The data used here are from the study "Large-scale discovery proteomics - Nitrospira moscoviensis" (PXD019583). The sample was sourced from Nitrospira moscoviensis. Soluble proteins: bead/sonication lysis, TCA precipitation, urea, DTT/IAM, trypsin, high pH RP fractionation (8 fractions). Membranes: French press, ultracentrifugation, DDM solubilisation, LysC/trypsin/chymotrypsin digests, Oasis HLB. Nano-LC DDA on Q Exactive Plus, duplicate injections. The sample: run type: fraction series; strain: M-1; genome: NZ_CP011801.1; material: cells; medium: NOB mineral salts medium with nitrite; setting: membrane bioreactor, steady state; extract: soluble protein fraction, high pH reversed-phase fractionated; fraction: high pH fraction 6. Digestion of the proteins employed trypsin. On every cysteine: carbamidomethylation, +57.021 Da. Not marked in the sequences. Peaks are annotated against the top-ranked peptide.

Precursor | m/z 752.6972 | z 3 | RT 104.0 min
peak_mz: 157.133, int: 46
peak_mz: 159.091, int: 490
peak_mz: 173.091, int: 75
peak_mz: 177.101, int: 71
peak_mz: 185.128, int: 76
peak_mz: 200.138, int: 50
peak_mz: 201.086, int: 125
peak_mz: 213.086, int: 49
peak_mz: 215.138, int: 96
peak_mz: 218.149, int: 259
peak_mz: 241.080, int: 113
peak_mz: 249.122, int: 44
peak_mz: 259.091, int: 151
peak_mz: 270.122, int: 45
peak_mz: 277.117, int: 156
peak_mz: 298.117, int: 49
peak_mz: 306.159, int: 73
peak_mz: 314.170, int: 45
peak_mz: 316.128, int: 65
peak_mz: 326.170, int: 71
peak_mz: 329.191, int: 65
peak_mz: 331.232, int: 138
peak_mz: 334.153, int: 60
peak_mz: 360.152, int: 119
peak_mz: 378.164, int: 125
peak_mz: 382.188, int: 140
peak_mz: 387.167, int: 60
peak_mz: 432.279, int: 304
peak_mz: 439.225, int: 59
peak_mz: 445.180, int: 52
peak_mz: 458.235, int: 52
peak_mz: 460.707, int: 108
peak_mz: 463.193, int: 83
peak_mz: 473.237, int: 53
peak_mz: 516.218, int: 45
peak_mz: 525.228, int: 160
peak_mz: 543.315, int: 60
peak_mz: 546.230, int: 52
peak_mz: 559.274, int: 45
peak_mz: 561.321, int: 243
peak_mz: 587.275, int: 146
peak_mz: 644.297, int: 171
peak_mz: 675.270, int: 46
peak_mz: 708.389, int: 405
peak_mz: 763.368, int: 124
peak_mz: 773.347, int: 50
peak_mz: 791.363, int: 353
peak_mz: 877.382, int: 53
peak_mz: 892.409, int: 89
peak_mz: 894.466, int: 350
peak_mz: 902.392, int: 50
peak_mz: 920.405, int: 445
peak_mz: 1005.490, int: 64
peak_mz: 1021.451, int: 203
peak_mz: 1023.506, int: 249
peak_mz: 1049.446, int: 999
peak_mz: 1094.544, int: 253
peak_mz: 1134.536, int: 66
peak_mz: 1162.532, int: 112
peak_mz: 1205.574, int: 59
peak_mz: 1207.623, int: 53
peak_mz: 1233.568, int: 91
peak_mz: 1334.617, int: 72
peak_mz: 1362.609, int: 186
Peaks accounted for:
218.149	y2+
331.232	y3+
432.279	y4+
561.321	y5+
708.389	y6+
894.466	y7+
1023.506	y8+
1094.544	y9+
1207.623	y10+
173.091	b2+
329.191	b3+
458.235	b4+
587.275	b5+
644.297	b6+
791.363	b7+
920.405	b8+
460.707	b8++
1049.446	b9+
525.228	b9++
1162.532	b10+
1233.568	b11+
1362.609	b12+
200.138	y2-H2O+
543.315	y5-H2O+
439.225	y7-NH3++
1005.490	y8-H2O+
773.347	b7-H2O+
902.392	b8-H2O+
516.218	b9-H2O++
763.368	a7+
892.409	a8+
1021.451	a9+
1134.536	a10+
1205.574	a11+
1334.617	a12+
157.133	int LA-CO
185.128	int LA
201.086	int AE
215.138	int TL
241.080	int EE-H2O
249.122	int FE-CO
259.091	int EE
277.117	int FE
298.117	int EW-H2O
306.159	int WF-CO
314.170	int ELA
316.128	int EW
334.153	int WF
360.152	int FET-H2O
378.164	int FET
387.167	int AEW
463.193	int EWF
159.091	immonium W
Assignment: TAREEGFEELAEWFETLAK (99%)
PTMs: none
Formula: C102H150N24O34
Calculated monoisotopic mass: 2255.0746 Da
Intensity explained: 92%
Cleavages seen: 16 of 18
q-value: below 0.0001
Source protein: Rubrerythrin (rbr, A0A0K2GF07)
Observed mass: 2255.070 Da